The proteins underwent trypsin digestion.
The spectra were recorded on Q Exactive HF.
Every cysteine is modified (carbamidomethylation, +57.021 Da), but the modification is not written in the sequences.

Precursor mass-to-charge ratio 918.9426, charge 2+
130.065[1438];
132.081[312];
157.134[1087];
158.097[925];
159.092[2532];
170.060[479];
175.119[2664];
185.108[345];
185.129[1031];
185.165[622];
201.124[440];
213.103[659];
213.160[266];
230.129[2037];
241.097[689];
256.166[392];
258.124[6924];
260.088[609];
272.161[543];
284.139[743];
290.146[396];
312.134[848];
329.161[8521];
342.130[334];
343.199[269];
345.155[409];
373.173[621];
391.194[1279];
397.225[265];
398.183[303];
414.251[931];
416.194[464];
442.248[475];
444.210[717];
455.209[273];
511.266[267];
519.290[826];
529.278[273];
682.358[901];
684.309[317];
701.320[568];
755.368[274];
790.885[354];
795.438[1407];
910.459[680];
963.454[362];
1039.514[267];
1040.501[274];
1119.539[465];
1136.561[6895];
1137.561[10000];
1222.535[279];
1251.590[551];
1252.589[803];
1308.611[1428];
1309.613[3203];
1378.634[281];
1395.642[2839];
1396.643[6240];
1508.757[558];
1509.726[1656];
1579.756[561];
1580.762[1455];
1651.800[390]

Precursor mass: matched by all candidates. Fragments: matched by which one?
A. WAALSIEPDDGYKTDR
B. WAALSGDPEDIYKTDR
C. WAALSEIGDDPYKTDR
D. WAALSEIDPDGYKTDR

Choice B, WAALSGDPEDIYKTDR.

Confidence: 99%
Fragment ions: 329.161 -> b3 | 258.124 -> b2 | 1136.561 -> y9 | 1395.642 -> y12 | 175.119 -> y1 | 159.092 -> imm. W | 230.129 -> a2 | 1308.611 -> y11 | 795.438 -> y6 | 391.194 -> y3 | 157.134 -> int. AL-CO | 185.129 -> int. AL | 414.251 -> a4 | 682.358 -> y5 | 519.290 -> y4 | 1252.589 -> y10 13C | 910.459 -> y7 | 373.173 -> int. LSGD | 260.088 -> int. SGD | 701.320 -> b7 | 1579.756 -> y14 | 1251.590 -> y10 | 272.161 -> int. ALS | 442.248 -> b4 | 1119.539 -> y9-NH3 | 201.124 -> int. LS | 290.146 -> y2 | 256.166 -> int. AAL | 342.130 -> int. DPE | 529.278 -> b5 | 343.199 -> int. AALS | 511.266 -> b5-H2O | 1039.514 -> y8